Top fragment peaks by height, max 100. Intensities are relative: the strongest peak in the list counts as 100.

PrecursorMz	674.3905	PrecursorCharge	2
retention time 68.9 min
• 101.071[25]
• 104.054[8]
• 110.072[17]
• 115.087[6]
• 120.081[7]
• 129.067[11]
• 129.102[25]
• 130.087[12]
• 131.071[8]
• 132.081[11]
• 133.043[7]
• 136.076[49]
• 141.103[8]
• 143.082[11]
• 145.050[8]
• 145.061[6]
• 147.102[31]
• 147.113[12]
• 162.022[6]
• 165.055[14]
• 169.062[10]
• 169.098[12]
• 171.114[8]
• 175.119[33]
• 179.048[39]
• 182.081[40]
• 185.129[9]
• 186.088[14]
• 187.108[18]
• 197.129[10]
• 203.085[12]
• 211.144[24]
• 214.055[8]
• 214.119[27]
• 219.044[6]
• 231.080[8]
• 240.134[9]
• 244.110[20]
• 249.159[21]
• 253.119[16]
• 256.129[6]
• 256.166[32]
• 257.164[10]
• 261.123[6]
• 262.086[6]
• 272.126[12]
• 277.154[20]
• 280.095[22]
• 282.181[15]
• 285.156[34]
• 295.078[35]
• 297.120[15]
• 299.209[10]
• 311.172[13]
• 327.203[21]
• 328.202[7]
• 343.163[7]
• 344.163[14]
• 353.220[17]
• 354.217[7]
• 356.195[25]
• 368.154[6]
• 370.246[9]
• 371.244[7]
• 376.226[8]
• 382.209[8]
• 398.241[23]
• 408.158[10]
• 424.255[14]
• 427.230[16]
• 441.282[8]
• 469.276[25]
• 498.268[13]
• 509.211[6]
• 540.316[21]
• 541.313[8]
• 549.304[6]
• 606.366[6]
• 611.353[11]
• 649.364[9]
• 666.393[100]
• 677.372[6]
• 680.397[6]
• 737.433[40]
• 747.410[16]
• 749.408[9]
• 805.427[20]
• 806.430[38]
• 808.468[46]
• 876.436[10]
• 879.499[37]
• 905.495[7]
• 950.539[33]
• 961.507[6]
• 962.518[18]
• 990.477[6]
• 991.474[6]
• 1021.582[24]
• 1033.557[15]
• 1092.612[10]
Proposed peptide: AALAAAAAAPPTPVR - very high, 99%
PTMs: none
Chemical formula: C60H102N18O17
Explained intensity: 38%
Protein match: Uncharacterized protein (CHLRE_13g562250v5, A0A2K3CZ11)
Location: 291-305
Taxon: Chlamydomonas reinhardtii
Order taken from the database: P10-T12, P13-V14
Annotated peaks:
| m/z | ion |
|---|---|
| 115.087 | a2 |
| 143.082 | b2 |
| 175.119 | y1 |
| 214.119 | int(AAA) |
| 240.134 | int(AAP) |
| 256.166 | b3 |
| 257.164 | y2-NH3 |
| 285.156 | int(AAAA) |
| 299.209 | a4 |
| 311.172 | int(AAAP) |
| 327.203 | b4 |
| 354.217 | y3-NH3 |
| 370.246 | a5 |
| 371.244 | y3 |
| 398.241 | b5 |
| 441.282 | a6 |
| 469.276 | b6 |
| 540.316 | b7 |
| 611.353 | b8 |
| 649.364 | y6-NH3 |
| 666.393 | y6 |
| 737.433 | y7 |
| 808.468 | y8 |
| 879.499 | y9 |
| 950.539 | y10 |
| 1021.582 | y11 |
| 1092.612 | y12 |

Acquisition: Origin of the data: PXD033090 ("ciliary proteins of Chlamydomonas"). Species sampled: Chlamydomonas reinhardtii. Protein digestion was performed with trypsin. The measurements used Q Exactive HF as the mass spectrometer and HCD for fragmentation.